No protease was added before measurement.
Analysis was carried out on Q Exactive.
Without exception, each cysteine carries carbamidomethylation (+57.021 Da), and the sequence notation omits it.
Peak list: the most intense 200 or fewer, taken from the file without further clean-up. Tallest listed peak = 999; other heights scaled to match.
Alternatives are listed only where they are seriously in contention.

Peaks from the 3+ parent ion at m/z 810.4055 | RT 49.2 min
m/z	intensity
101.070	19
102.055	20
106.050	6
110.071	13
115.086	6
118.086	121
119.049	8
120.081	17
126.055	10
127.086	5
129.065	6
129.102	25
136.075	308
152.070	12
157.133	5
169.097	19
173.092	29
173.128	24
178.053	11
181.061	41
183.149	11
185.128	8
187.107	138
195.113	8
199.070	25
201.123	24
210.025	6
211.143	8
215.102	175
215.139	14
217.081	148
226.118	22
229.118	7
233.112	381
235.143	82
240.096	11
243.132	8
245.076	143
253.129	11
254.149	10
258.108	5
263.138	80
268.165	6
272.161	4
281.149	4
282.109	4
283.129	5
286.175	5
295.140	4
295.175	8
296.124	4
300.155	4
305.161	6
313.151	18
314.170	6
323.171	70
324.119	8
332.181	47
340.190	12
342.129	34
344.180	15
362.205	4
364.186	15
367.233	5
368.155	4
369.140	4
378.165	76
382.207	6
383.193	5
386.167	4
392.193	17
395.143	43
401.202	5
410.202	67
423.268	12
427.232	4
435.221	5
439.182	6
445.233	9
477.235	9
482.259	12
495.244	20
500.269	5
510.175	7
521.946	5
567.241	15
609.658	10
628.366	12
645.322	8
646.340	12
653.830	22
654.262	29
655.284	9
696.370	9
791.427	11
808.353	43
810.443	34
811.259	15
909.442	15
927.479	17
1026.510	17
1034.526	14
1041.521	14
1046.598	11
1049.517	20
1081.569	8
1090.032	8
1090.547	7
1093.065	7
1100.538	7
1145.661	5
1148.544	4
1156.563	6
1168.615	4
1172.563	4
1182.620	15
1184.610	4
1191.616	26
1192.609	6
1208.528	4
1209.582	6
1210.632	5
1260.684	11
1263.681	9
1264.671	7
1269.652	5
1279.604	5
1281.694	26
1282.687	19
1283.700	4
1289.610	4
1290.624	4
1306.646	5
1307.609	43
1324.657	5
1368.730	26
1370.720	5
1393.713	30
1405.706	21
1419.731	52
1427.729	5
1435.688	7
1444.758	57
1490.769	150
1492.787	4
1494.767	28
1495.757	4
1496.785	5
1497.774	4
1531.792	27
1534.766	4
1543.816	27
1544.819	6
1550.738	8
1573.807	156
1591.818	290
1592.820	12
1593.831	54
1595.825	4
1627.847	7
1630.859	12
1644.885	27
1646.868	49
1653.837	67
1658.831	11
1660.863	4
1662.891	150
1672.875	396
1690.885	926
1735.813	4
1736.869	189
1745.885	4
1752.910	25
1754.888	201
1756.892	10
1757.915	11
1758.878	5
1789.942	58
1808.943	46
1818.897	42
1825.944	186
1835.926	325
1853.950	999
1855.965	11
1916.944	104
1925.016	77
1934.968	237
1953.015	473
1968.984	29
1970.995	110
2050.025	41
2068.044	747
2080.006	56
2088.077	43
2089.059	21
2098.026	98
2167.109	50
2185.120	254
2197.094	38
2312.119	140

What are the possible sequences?
  DEPPQSPWDRVKDLATVYVDV - firm, 99%

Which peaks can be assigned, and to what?
  101.070 imm. Q
  102.055 imm. E
  118.086 y1
  136.075 imm. Y
  215.102 y2-18
  217.081 a2
  233.112 y2
  245.076 b2
  254.149 ATV-18 internal
  268.165 LAT-18 internal
  272.161 ATV internal
  286.175 LAT internal
  295.140 PQS-18 internal
  300.155 DLA internal
  313.151 PQS internal
  314.170 y3-18
  323.171 PPQ internal
  324.119 b3-18
  332.181 y3
  342.129 b3
  362.205 VYV internal
  364.186 TVY internal
  378.165 YVD internal
  401.202 DLAT internal
  410.202 PPQS internal
  435.221 ATVY internal
  439.182 b4
  477.235 y4-18
  495.244 y4
  567.241 b5
  909.442 b16-18^2+
  1049.517 b18^2+
  1090.032 b19-18^2+
  1090.547 b19-17^2+
  1093.065 y19^2+
  1156.563 b20^2+
  1208.528 b10
  1279.604 a11
  1307.609 b11
  1435.688 b12
  1492.787 y13
  1550.738 b13
  1660.863 y14-18
  1916.944 b17-18
  1934.968 b17
  2080.006 b18-18
  2088.077 y18
  2098.026 b18
  2167.109 y19-18
  2185.120 y19
  2197.094 b19
  2312.119 b20

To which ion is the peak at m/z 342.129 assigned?
The identity of the m/z 342.129 peak is b3: the first 3 residues (DEP), charge 1+.

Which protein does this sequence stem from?
Apolipoprotein A-I (APOA1, P02647), residues 25 to 45.